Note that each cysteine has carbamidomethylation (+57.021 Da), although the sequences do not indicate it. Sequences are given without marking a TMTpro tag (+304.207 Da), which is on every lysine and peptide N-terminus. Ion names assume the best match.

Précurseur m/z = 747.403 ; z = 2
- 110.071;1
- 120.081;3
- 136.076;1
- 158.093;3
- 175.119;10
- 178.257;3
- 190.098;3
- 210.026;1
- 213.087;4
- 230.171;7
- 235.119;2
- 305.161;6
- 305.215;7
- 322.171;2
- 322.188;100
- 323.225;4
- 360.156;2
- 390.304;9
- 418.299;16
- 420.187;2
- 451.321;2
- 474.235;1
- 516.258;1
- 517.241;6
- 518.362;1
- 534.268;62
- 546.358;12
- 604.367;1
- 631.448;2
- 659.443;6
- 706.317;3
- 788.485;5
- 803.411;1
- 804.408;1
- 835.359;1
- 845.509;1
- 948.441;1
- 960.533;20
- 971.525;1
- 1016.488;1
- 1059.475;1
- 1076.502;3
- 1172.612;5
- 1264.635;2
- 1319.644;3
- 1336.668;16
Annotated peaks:
  175.119 y1 +R
  322.188 y2 +F
  534.268 y4 +PD
  706.317 y6 +GD
  835.359 y7 +E
  948.441 y8 +I
  1076.502 y9 +Q
  418.299 b1 +I
  546.358 b2 +Q
  659.443 b3 +I
  788.485 b4 +E
  845.509 b5 +G
  960.533 b6 +D
  1172.612 b8 +PD
  158.093 y1-NH3
  305.161 y2-NH3
  420.187 y3-NH3
  516.258 y4-H2O
  517.241 y4-NH3
  1059.475 y9-NH3
  390.304 a1
  518.362 a2
  631.448 a3
  213.087 internal DP
  360.156 internal PDF
  120.081 imm F
  305.215 tag ion
Putative IDs: {"IQIEGDPDFR": "almost certain, 99%"}
Modified residues: only the fixed ones
Formula: C60[13C]7H105N15[15N]2O21
Calculated mass: 1492.7846 Da
Explained intensity: 85%
Bond coverage: 8 of 9
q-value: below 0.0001
Protein match: Periostin (Postn, Q62009)
Species: Mus musculus
Order taken from the database: P7-D8

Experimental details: This sample is of Mus musculus origin. Sample conditions: material: heart. Digestion of the proteins employed trypsin. Run on Orbitrap Fusion Lumos, fragmented with HCD.